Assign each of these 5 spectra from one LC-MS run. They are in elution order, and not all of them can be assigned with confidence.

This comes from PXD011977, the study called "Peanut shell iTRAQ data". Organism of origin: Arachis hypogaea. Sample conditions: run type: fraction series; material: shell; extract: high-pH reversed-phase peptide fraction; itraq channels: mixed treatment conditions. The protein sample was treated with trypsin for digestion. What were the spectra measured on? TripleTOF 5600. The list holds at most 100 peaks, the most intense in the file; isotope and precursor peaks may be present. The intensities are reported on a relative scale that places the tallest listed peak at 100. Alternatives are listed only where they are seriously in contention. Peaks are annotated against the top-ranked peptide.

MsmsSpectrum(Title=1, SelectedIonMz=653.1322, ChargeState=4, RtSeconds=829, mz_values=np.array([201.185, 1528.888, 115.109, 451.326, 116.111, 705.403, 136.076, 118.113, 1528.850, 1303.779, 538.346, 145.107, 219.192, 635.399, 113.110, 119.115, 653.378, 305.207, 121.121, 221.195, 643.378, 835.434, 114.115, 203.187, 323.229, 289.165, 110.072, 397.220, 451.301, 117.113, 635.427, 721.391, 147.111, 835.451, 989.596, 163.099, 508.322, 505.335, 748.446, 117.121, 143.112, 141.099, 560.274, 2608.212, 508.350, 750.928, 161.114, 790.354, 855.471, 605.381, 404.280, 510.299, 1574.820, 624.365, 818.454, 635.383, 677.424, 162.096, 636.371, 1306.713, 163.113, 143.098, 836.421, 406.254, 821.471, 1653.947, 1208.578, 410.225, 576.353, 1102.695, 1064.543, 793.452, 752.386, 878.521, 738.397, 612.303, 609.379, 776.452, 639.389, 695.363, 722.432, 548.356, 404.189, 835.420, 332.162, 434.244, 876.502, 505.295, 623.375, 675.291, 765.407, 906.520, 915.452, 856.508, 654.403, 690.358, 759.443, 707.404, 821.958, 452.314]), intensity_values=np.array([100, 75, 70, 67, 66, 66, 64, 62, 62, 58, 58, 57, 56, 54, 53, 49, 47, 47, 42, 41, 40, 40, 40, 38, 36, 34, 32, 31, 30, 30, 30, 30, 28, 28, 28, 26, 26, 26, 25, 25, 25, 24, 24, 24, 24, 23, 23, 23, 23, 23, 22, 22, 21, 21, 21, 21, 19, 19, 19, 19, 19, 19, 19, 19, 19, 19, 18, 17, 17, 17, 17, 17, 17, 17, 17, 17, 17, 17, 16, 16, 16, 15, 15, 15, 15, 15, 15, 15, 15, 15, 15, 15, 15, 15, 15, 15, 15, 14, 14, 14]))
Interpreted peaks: 451.326 -> y1 | 538.346 -> y2 | 635.399 -> y3 | 855.471 -> y5 | 989.596 -> b3 | 1102.695 -> b4 | 406.254 -> b5+++ | 1303.779 -> b6 | 1528.888 -> b8 | 510.299 -> b8+++ | 821.471 -> b9++ | 906.520 -> b11++ | 643.378 -> b6-H2O++ | 110.072 -> immonium H | 136.076 -> immonium Y | 113.110 -> reporter ion | 114.115 -> reporter ion | 115.109 -> reporter ion | 116.111 -> reporter ion | 117.113 -> reporter ion | 117.121 -> reporter ion | 118.113 -> reporter ion | 119.115 -> reporter ion | 121.121 -> reporter ion
Leading candidate: (itraq8)-K(itraq8)HDLNSPQILGYPSK(itraq8)
Posterior probability: 0.80
Next best: other [0.20]

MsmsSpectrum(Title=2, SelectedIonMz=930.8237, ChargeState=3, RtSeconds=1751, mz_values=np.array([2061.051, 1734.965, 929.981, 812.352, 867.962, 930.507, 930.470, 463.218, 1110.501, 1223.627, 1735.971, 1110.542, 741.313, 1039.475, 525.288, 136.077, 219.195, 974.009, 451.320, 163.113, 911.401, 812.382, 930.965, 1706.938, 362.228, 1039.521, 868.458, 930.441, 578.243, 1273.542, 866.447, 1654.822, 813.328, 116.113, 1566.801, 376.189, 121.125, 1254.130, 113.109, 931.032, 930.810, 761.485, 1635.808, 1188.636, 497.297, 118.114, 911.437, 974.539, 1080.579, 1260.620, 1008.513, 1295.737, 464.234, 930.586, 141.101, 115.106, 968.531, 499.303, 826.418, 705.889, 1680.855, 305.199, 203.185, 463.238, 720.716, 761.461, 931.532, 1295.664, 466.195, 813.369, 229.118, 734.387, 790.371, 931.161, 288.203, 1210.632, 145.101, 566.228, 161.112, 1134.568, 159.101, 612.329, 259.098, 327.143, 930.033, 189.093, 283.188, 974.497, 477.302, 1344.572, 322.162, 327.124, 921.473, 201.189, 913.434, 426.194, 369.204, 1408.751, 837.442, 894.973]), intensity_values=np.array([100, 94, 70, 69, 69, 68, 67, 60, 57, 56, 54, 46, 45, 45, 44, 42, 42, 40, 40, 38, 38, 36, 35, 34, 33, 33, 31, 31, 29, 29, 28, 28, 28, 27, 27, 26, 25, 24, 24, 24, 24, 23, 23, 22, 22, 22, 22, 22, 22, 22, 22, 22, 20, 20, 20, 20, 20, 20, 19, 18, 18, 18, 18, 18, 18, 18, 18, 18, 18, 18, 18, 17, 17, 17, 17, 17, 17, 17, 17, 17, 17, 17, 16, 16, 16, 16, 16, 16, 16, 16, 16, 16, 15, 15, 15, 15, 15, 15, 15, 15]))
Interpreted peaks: no assignments
Leading candidate: none found

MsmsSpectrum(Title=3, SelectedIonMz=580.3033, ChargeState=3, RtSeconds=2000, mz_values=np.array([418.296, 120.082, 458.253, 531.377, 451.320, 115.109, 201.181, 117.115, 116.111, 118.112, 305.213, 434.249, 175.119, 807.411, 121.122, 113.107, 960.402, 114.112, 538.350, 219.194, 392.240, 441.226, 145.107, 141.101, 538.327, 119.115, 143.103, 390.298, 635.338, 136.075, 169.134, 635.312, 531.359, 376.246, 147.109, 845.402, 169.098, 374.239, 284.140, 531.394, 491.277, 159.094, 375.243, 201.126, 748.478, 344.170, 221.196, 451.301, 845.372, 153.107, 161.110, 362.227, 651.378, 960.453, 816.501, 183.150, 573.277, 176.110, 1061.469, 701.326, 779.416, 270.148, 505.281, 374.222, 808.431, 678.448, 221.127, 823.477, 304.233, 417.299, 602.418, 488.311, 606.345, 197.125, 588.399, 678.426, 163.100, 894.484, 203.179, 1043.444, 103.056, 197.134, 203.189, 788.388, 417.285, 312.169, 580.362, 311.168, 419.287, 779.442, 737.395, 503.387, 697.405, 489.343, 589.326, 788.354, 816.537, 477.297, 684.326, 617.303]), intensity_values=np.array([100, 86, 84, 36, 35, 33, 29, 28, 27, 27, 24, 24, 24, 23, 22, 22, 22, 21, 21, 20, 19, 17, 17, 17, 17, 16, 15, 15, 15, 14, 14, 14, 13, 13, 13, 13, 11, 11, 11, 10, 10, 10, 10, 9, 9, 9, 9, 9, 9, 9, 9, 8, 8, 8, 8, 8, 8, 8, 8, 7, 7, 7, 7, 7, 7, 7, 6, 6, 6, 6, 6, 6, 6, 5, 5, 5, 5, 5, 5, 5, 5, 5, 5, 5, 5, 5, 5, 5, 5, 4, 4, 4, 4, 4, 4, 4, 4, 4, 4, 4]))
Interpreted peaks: 175.119 -> y1 | 458.253 -> y3 | 573.277 -> y4 | 701.326 -> y5 | 788.354 -> y6 | 845.402 -> y7 | 960.402 -> y8 | 1061.469 -> y9 | 418.296 -> b1 | 531.377 -> b2 | 678.448 -> b3 | 344.170 -> y2-NH3 | 441.226 -> y3-NH3 | 1043.444 -> y9-H2O | 390.298 -> a1 | 503.387 -> a2 | 159.094 -> immonium W | 305.213 -> tag ion | 113.107 -> reporter ion | 114.112 -> reporter ion | 115.109 -> reporter ion | 116.111 -> reporter ion | 117.115 -> reporter ion | 118.112 -> reporter ion | 119.115 -> reporter ion | 121.122 -> reporter ion
Leading candidate: (itraq8)-IIFTN(deam)GSQDPWR
Posterior probability: 0.90
Precursor mass error: -6.4 ppm

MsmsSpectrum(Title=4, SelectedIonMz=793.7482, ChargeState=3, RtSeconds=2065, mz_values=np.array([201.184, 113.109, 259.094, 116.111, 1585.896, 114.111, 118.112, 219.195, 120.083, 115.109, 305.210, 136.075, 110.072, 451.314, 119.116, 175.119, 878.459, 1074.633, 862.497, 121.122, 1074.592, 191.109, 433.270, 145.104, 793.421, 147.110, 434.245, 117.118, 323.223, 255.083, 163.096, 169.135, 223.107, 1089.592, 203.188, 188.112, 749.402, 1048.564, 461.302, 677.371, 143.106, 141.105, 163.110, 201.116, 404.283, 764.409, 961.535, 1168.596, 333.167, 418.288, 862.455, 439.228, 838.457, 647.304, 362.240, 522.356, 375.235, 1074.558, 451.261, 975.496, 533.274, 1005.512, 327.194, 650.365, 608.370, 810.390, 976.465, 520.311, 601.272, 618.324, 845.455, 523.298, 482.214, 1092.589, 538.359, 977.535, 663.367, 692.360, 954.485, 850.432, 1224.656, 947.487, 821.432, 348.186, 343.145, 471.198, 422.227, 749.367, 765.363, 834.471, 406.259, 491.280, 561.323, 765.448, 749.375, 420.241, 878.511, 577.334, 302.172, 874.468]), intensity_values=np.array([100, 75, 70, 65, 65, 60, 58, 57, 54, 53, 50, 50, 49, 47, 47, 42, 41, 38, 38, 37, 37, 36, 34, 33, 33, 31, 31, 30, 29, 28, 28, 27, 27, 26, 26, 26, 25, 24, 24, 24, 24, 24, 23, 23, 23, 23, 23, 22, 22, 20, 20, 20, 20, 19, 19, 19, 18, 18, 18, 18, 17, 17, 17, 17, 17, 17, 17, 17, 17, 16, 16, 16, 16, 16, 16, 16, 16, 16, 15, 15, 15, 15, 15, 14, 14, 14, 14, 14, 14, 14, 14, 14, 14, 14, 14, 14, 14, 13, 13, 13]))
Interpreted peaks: 175.119 -> y1 | 375.235 -> y3 | 618.324 -> y5 | 878.459 -> y7 | 977.535 -> y8 | 1074.592 -> y9 | 433.270 -> b1 | 561.323 -> b2 | 692.360 -> b3 | 749.402 -> b4 | 961.535 -> b6 | 1048.564 -> b7 | 845.455 -> b5-NH3 | 305.210 -> tag ion | 113.109 -> reporter ion | 114.111 -> reporter ion | 115.109 -> reporter ion | 116.111 -> reporter ion | 117.118 -> reporter ion | 118.112 -> reporter ion | 119.116 -> reporter ion | 121.122 -> reporter ion
Leading candidate: (itraq8)-QQMGLVSQEPVLFNESIR
Posterior probability: 0.90
Precursor mass error: -14.4 ppm

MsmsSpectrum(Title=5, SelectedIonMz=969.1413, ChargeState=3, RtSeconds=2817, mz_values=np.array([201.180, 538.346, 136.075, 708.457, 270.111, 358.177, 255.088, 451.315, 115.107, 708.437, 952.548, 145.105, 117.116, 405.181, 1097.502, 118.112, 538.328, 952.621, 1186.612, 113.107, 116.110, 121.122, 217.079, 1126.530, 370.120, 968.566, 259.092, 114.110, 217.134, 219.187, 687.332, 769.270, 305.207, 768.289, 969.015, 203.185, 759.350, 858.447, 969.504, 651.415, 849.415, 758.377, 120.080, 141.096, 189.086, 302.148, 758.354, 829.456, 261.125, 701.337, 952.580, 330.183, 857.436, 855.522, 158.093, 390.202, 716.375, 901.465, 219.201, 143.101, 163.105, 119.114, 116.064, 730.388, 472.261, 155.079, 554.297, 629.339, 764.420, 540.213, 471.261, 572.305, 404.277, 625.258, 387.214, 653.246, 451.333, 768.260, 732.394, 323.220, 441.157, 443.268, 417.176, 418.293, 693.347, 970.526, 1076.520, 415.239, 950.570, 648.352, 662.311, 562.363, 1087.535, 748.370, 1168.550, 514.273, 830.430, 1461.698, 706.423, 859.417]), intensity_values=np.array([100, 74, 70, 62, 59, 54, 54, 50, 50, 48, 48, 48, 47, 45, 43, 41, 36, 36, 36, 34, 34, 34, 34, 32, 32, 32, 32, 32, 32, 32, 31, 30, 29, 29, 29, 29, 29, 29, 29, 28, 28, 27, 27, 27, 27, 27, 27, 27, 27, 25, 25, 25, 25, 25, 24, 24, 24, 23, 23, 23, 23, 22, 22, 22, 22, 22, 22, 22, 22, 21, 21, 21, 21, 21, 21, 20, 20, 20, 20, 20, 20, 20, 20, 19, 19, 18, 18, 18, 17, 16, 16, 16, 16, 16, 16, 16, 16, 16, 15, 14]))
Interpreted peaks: 451.315 -> y1 | 538.346 -> y2 | 708.457 -> y4 | 855.522 -> y5 | 952.580 -> y6 | 217.079 -> b2 | 687.332 -> b6 | 901.465 -> b8 | 1087.535 -> b10 | 1186.612 -> b11 | 189.086 -> a2 | 136.075 -> immonium Y | 113.107 -> reporter ion | 114.110 -> reporter ion | 115.107 -> reporter ion | 116.110 -> reporter ion | 117.116 -> reporter ion | 118.112 -> reporter ion | 119.114 -> reporter ion | 121.122 -> reporter ion
Leading candidate: SEIPPYLTGEVPGDYGYDPFGLSK(itraq8)
Posterior probability: 0.90
Precursor mass error: -12.2 ppm